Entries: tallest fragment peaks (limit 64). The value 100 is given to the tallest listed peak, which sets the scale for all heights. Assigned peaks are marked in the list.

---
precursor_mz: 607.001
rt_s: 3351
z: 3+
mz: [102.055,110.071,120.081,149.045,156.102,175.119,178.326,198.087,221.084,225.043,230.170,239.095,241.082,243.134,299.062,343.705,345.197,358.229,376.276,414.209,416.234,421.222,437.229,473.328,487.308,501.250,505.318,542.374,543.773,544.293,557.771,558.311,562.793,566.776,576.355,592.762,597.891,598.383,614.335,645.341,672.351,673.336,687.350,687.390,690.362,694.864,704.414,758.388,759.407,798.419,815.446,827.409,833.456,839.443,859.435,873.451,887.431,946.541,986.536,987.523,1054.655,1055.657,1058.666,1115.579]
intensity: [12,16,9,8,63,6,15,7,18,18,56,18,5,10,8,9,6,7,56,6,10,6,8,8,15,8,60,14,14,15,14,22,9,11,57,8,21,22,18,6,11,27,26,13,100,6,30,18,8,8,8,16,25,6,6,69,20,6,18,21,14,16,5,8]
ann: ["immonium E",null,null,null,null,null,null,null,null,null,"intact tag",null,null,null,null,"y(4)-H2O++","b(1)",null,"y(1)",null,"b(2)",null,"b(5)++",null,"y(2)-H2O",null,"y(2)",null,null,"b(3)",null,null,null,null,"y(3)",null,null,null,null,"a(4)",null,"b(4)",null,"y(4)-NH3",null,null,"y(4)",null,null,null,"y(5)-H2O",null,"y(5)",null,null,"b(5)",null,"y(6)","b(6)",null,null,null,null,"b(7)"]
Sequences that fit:
* (tmt)-DAQEK(lac)LEQAEK(tmt), probability 0.75
* another sequence or form, probability 0.25

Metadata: The sample under study is from Mus musculus. Sample details: strain: C57BL/6J; material: quadriceps muscle; extract: TiO2 phosphopeptide enrichment (acetyl-lysine flow-through); sex: male; mixed groups: young, aged, aged + Corylin, pooled reference. Digestion of the proteins employed trypsin. Measurements were performed with Orbitrap Fusion Lumos as the instrument.